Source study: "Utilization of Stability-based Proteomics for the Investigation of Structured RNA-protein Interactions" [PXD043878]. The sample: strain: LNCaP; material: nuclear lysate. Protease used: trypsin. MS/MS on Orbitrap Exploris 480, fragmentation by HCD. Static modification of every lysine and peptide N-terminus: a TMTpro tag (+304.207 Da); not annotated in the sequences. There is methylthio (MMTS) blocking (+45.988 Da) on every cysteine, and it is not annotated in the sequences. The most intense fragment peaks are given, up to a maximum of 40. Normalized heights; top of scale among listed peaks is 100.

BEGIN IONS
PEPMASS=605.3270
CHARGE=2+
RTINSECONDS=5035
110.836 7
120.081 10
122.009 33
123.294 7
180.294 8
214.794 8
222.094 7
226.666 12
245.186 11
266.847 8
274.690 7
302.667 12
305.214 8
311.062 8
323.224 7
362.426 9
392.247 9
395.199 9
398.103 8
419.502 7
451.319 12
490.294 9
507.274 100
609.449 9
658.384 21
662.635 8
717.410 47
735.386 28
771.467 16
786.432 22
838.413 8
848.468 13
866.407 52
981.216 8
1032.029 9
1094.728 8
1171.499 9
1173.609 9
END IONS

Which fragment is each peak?
245.186	y2
305.214	whole tag
392.247	b1
507.274	b2
717.410	b4
838.413	a5
866.407	b5

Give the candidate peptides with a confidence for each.
SDPLCVLL
Estimated confidence: secure, 98%